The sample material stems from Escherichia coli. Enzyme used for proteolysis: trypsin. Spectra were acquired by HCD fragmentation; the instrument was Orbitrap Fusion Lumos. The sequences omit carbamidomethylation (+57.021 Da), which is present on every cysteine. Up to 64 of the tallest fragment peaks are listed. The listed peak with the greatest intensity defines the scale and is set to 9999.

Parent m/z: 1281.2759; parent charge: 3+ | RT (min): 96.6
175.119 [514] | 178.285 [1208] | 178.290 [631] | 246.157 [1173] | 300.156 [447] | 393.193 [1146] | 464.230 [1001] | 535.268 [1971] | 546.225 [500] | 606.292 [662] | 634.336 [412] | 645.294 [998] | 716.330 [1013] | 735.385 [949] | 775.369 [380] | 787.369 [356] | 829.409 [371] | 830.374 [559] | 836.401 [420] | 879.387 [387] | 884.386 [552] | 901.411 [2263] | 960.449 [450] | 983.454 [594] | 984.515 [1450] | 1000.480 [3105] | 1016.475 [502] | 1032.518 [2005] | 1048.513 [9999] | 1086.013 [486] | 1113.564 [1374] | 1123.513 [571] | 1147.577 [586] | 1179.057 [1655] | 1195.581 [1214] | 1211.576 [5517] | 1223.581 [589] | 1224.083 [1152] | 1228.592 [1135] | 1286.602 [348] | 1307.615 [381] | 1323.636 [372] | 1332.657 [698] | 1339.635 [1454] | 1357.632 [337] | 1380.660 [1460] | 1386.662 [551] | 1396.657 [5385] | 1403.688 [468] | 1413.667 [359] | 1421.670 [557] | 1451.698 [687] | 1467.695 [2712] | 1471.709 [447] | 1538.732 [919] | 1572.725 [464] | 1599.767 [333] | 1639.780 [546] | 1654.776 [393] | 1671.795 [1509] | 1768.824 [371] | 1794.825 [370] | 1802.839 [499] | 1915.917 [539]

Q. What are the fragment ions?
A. 175.119 is y1 +R, 246.157 is y2 +A, 393.193 is y3 +M[Oxidation], 464.230 is y4 +A, 535.268 is y5 +A, 634.336 is y6 +V, 735.385 is y7 +T, 1048.513 is y10 +PSE, 1211.576 is y11 +Y, 606.292 is y11++, 1339.635 is y12 +Q, 1396.657 is y13 +G, 1467.695 is y14 +A, 1538.732 is y15 +A, 1639.780 is y16 +T, 1768.824 is y17 +E, 1086.013 is y21++, 1307.615 is y26++, 1421.670 is y28++ +LD, 300.156 is b3 +AEV, 546.225 is b5 +MD, 645.294 is b6 +V, 716.330 is b7 +A, 830.374 is b8 +N, 901.411 is b9 +A, 1000.480 is b10 +V, 1113.564 is b11 +L, 1228.592 is b12 +D, 1386.662 is b14 +GT, 1572.725 is b16 +DA, 1671.795 is b17 +V, 1802.839 is b18 +M, 1915.917 is b19 +L, 984.515 is y10-CH4SO, 1147.577 is y11-CH4SO, 1332.657 is y13-CH4SO, 1403.688 is y14-CH4SO, 884.386 is b9-NH3, 983.454 is b10-NH3, 1654.776 is b17-NH3

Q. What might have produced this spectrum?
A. AEVMDVANAVLDGTDAVMLSAETAAGQYPSETVAAM[Oxidation]AR [0.99]